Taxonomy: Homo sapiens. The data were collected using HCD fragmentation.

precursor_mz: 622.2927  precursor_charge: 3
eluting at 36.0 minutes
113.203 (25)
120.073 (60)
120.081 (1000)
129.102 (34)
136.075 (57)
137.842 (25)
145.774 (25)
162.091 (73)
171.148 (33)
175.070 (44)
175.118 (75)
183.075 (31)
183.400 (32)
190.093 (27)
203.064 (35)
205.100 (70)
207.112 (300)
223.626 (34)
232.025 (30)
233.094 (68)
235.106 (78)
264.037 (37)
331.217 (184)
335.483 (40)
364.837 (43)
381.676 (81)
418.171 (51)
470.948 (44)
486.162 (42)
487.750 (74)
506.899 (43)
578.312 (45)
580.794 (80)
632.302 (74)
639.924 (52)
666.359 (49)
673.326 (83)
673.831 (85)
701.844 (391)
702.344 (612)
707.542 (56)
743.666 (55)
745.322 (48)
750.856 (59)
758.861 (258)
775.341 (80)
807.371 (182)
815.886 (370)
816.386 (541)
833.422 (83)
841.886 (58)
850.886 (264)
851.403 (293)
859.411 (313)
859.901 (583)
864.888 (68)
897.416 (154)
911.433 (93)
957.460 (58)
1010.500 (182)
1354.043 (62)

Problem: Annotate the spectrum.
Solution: 175.118 y1 +R; 331.217 y2 +R; 223.626 y3++ +D; 381.676 y7++; 487.750 y9++ +LV; 580.794 y10++ +W; 673.326 y12++ +GQ; 701.844 y13++ +G; 758.861 y14++ +N; 815.886 y15++ +N; 859.411 y16++ +S; 235.106 b2 +FS; 745.322 y7-NH3; 957.460 y9-NH3; 807.371 y15-NH3++; 850.886 y16-NH3++; 207.112 a2; 120.081 immonium F; 673.831 y12++ 13C; 702.344 y13++ 13C; 816.386 y15++ 13C

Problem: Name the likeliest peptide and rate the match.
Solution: FSNNGGQWLVSGGDDRR, probability 0.99